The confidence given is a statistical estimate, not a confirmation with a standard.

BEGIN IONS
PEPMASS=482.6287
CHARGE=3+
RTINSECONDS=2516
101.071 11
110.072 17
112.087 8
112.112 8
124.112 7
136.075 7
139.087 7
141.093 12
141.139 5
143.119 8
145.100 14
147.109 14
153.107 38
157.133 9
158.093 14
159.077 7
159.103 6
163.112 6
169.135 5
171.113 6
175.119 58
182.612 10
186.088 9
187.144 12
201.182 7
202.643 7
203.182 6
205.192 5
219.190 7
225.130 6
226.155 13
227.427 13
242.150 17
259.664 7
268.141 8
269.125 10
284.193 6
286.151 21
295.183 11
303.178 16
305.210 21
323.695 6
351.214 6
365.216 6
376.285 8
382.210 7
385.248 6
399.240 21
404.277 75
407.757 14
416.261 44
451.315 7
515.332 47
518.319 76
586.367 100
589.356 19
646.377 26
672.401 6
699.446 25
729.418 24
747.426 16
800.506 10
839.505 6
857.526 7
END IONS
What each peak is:
- imm(Q), 101.07
- imm(R-NH3), 112.09
- AV-CO internal, 143.12
- y1-NH3, 158.09
- GT internal, 159.08
- AV internal, 171.11
- y1, 175.12
- NA internal, 186.09
- LQ internal, 242.15
- y2-NH3, 286.15
- y2, 303.18
- cleaved tag, 305.21
- a1, 376.29
- y3-NH3, 399.24
- b1, 404.28
- y3, 416.26
- y4, 515.33
- b2, 518.32
- y5, 586.37
- b3, 589.36
- b4, 646.38
- y6, 699.45
- b5-H2O, 729.42
- b5, 747.43
- y7, 800.51
- y8-H2O, 839.51
- y8, 857.53
Possible identities:
* [+304.2054]-VNAGTLAVLQR, 99%
Modifications: an iTRAQ 8-plex tag on the N-terminus; Molecular formula: C56[13C]7H112N19[15N]O18; Monoisotopic mass: 1444.8669 Da; Matched intensity: 67%; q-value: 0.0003; Observed mass: 1444.864 Da; Residues whose order the peaks leave open: none

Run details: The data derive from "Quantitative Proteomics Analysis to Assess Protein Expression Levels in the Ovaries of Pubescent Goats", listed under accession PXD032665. The biological source of the sample is Capra hircus. Experimental condition: strain: Anhui white goat; material: ovary; itraq mix: prepubertal and pubertal ovaries. Peptides were produced with trypsin as the protease. MS used: Q Exactive HF.